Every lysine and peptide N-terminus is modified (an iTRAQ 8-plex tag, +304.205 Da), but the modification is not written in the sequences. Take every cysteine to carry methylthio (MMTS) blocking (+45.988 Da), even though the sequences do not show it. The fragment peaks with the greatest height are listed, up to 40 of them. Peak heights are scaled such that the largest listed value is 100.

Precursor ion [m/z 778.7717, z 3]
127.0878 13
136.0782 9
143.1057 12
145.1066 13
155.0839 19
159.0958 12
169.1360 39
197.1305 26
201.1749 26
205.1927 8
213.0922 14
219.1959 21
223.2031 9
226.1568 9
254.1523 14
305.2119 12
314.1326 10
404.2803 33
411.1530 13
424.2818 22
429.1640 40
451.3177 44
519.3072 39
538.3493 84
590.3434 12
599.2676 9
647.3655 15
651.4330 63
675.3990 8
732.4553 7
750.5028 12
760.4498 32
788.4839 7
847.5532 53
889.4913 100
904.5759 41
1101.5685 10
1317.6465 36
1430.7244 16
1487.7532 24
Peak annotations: {"y1": 451.3177, "y2": 538.3493, "y3": 651.4330, "y4": 750.5028, "y5": 847.5532, "y5++": 424.2818, "y6": 904.5759, "b1": 404.2803, "b2": 519.3072, "b3": 590.3434, "b4": 647.3655, "b5": 760.4498, "b6": 889.4913, "b8": 1101.5685, "b10": 1317.6465, "b11": 1430.7244, "b12": 1487.7532, "a5": 732.4553, "PDT internal": 314.1326, "PDTD internal": 429.1640, "PDTDLG internal": 599.2676, "tag ion": 305.2119}
Top hit: VN[+0.9840]AGIEPDTDLGPVISK
Estimated confidence: very strong
Runners-up: none close
PTMs: deamidation on N2; Molecular formula: C89[13C]14H172N24[15N]2O34; Calculated mass: 2333.2940 Da; Explained intensity: 73%; Cleavages seen: 14 of 16; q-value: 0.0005; Order taken from the database: P7-D8, T9-D10

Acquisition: Species in the dataset: Lupinus albus and Lupinus mutabilis. The sample: material: embryonic axes; time: 96 h in vitro culture; medium: Heller medium. Digested with trypsin. Instrument of acquisition: Q Exactive.